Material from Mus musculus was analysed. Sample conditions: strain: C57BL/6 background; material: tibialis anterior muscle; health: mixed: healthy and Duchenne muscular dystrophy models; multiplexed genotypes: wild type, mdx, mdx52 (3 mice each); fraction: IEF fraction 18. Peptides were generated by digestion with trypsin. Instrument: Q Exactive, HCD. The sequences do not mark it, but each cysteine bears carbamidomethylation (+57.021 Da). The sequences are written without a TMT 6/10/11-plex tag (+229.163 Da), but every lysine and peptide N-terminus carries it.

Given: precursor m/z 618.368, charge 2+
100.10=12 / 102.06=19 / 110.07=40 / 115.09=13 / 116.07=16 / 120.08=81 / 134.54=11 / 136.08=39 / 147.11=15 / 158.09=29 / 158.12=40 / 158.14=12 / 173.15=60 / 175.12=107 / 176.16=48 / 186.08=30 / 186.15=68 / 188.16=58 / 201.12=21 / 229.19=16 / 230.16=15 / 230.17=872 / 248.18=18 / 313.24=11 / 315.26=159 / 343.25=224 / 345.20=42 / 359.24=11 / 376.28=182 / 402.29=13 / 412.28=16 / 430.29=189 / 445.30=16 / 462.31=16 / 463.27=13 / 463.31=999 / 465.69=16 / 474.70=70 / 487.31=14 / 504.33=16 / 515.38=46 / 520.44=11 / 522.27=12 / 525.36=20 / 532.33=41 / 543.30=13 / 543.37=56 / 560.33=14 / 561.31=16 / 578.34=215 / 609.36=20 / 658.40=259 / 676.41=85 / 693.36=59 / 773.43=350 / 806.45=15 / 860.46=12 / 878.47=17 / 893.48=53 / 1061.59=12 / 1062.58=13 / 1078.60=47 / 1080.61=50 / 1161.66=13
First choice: TVIDDSK, probability 95%
Monoisotopic mass: 1234.7175 Da; Explained intensity: 66%; From protein: Aryl-hydrocarbon-interacting protein-like 1 (Aipl1, Q924K1); Protein positions: 47-53; Organism: Mus musculus; Measured neutral mass: 1234.721 Da
Peak annotations:
100.10=12 [unassigned] / 102.06=19 [unassigned] / 110.07=40 [unassigned] / 115.09=13 [unassigned] / 116.07=16 [unassigned] / 120.08=81 [unassigned] / 134.54=11 [unassigned] / 136.08=39 [unassigned] / 147.11=15 [unassigned] / 158.09=29 [unassigned] / 158.12=40 [unassigned] / 158.14=12 [unassigned] / 173.15=60 [unassigned] / 175.12=107 [unassigned] / 176.16=48 [unassigned] / 186.08=30 [unassigned] / 186.15=68 [unassigned] / 188.16=58 [unassigned] / 201.12=21 [unassigned] / 229.19=16 [unassigned] / 230.16=15 [unassigned] / 230.17=872 [intact tag] / 248.18=18 [unassigned] / 313.24=11 [unassigned] / 315.26=159 [unassigned] / 343.25=224 [unassigned] / 345.20=42 [unassigned] / 359.24=11 [unassigned] / 376.28=182 [y(1)] / 402.29=13 [a(2)] / 412.28=16 [b(2)-H2O] / 430.29=189 [b(2)] / 445.30=16 [y(2)-H2O] / 462.31=16 [unassigned] / 463.27=13 [unassigned] / 463.31=999 [y(2)] / 465.69=16 [unassigned] / 474.70=70 [unassigned] / 487.31=14 [unassigned] / 504.33=16 [unassigned] / 515.38=46 [a(3)] / 520.44=11 [unassigned] / 522.27=12 [unassigned] / 525.36=20 [b(3)-H2O] / 532.33=41 [unassigned] / 543.30=13 [unassigned] / 543.37=56 [b(3)] / 560.33=14 [y(3)-H2O] / 561.31=16 [y(3)-NH3] / 578.34=215 [y(3)] / 609.36=20 [prec-H2O²⁺] / 658.40=259 [b(4)] / 676.41=85 [unassigned] / 693.36=59 [y(4)] / 773.43=350 [b(5)] / 806.45=15 [y(5)] / 860.46=12 [b(6)] / 878.47=17 [unassigned] / 893.48=53 [unassigned] / 1061.59=12 [unassigned] / 1062.58=13 [unassigned] / 1078.60=47 [unassigned] / 1080.61=50 [unassigned] / 1161.66=13 [unassigned]